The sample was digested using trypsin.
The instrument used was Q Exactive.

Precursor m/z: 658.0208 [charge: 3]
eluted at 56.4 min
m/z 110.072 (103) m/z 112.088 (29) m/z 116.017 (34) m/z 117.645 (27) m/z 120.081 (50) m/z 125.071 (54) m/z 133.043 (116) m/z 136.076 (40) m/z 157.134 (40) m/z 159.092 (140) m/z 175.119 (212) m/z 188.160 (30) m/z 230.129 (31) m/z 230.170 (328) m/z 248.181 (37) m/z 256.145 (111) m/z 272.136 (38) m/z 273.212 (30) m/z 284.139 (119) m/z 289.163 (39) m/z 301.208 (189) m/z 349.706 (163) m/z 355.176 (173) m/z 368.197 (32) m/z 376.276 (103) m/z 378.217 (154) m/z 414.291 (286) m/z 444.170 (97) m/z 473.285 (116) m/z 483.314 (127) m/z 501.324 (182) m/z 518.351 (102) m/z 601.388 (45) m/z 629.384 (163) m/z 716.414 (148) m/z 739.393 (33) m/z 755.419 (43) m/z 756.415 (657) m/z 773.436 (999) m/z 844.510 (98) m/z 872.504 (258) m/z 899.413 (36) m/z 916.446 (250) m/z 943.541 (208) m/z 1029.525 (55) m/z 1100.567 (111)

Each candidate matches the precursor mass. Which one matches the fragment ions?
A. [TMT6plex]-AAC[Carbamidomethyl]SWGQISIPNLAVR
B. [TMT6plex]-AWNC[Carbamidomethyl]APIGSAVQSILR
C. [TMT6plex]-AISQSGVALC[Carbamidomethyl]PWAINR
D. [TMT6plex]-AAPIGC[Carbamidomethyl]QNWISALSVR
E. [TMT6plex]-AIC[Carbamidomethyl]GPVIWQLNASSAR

C, namely [TMT6plex]-AISQSGVALC[Carbamidomethyl]PWAINR.

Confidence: confident, 99%
Matched peaks: imm R-NH3 at 112.088; imm C(cam) at 133.043; imm W at 159.092; y1 at 175.119; whole tag at 230.170; PW-CO internal at 256.145; y2-NH3 at 272.136; a1 at 273.212; PW internal at 284.139; y2 at 289.163; b1 at 301.208; PWA internal at 355.176; b2 at 414.291; C[Carbamidomethyl]PW internal at 444.170; y4 at 473.285; b3-H2O at 483.314; b3 at 501.324; a4 at 601.388; b4 at 629.384; b5 at 716.414; y6-NH3 at 739.393; b6-H2O at 755.419; y6 at 756.415; b6 at 773.436; a7 at 844.510; b7 at 872.504; y7-NH3 at 899.413; y7 at 916.446; b8 at 943.541; y8 at 1029.525; y9 at 1100.567